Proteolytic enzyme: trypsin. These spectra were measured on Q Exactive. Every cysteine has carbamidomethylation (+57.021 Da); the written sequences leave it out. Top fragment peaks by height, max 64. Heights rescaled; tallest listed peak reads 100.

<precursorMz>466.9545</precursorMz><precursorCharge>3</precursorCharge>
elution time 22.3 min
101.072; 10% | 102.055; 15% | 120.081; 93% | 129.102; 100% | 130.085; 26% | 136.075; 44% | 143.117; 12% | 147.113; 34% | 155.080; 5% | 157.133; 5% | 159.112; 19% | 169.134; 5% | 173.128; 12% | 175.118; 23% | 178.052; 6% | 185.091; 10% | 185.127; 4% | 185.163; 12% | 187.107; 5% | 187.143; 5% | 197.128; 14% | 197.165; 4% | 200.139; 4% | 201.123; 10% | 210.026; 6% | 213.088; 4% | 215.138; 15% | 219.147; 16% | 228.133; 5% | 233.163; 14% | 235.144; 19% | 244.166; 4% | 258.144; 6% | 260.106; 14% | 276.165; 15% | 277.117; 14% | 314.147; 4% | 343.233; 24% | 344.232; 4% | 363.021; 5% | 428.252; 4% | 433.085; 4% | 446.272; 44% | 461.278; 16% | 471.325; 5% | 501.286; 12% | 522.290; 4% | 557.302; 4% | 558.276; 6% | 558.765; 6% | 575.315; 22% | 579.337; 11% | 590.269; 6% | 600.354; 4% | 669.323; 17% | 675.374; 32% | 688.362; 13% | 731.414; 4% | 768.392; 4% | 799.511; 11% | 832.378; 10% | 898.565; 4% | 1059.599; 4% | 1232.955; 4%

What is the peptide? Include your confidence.
KLVCVTNLKPVK (0.99)

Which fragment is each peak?
| m/z | ion |
|---|---|
| 147.113 | y1 |
| 343.233 | y3 |
| 471.325 | y4 |
| 799.511 | y7 |
| 898.565 | y8 |
| 579.337 | y10++ |
| 501.286 | b4 |
| 600.354 | b5 |
| 129.102 | y1-H2O |
| 130.085 | y1-NH3 |
| 461.278 | precursor-NH3+++ |

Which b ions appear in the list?
b4 and b5.